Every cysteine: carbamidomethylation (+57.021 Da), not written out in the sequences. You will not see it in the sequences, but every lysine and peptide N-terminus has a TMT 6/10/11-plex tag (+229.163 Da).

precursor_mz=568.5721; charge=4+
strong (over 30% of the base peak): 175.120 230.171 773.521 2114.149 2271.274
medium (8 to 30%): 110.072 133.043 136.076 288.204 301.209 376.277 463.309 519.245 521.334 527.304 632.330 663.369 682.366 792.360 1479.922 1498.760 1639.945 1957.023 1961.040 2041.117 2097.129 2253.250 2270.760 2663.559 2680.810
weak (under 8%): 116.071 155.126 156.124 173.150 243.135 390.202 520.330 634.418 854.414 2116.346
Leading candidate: CELCPHKDGALKR
P(correct): 99%
Mods: only the fixed ones
Chemical formula: C89[13C]12H170N25[15N]3O26S2
Calculated monoisotopic mass: 2270.2596 Da
Precursor mass error: -0.1 ppm
Intensity explained: 54%
Bond coverage: 6 of 12
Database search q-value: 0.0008
Observed mass: 2270.259 Da
Order not shown by the fragments: P5-D8, G9-K12
Peak assignments: {"y1 +R": 175.120, "y5": 773.521, "y9": 1479.922, "y10 +C": 1639.945, "b1 +C": 390.202, "b2 +E": 519.245, "b3 +L": 632.330, "b4 +C": 792.360, "b8": 1498.760, "precursor": 2271.274, "imm(H)": 110.072, "imm(C(cam))": 133.043, "intact tag": 230.171}

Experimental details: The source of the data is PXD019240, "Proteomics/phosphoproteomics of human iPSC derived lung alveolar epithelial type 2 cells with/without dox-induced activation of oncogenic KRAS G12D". The biological source of the sample is Homo sapiens. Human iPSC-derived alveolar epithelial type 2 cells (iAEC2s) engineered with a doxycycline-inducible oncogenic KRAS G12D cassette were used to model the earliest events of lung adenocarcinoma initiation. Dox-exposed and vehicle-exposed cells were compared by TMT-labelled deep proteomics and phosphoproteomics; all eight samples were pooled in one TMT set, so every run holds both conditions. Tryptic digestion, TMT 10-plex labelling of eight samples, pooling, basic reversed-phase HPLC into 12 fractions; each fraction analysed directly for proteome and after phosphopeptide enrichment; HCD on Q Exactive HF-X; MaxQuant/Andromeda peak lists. The sample: strain: iPSC line with NKX2-1 GFP and SFTPC tdTomato reporters; material: iPSC-derived alveolar epithelial type 2 cells; genotype: doxycycline-inducible KRAS G12D in AAVS1; extract: whole proteome; tmt mix: doxycycline vs vehicle. Digestion enzyme: trypsin. Recorded on Q Exactive HF-X. Fragments with a clear isotope pattern were recalculated as singly charged ions.